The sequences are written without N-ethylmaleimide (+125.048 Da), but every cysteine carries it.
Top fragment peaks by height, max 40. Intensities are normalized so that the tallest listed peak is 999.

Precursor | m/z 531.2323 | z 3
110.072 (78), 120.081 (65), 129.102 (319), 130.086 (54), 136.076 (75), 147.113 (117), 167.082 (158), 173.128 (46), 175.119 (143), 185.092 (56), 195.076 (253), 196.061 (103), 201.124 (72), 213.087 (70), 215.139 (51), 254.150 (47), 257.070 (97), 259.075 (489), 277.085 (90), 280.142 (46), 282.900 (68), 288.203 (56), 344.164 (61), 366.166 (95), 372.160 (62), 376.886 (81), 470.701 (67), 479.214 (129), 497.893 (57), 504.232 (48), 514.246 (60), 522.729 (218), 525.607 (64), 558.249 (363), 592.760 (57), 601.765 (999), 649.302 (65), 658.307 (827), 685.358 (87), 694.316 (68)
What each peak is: 175.119 y(1), 280.142 y(3)^2, 366.166 y(5)^2, 479.214 y(7)^2, 522.729 y(8)^2, 558.249 y(9)^2, 601.765 y(10)^2, 658.307 y(11)^2, 277.085 b(2), 470.701 y(7)-NH3^2, 592.760 y(10)-H2O^2, 649.302 y(11)-H2O^2, 213.087 b(2)-CH4SO, 259.075 b(2)-H2O, 372.160 b(3)-H2O, 167.082 int(SP-H2O), 173.128 int(LS-CO), 185.092 int(SP), 201.124 int(LS)
Suggested sequence: EM(ox)LSASPEGDRCR
Certainty: secure
Runners-up: none found
Molecular formula: C62H102N20O25S2; Monoisotopic mass: 1590.6766 Da; Species: Drosophila melanogaster; Precursor neutral mass: 1590.675 Da; Order not fixed by the main ion series: E1-M2, P7-E8, G9-D10, R11-C12

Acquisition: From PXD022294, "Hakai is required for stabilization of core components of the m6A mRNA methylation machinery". The material is from Drosophila melanogaster. Experimental condition: strain: S2R+; material: cells; genotype: control knockdown (lacZ dsRNA). Digest: trypsin. Instrument and fragmentation method: Q Exactive Plus, HCD.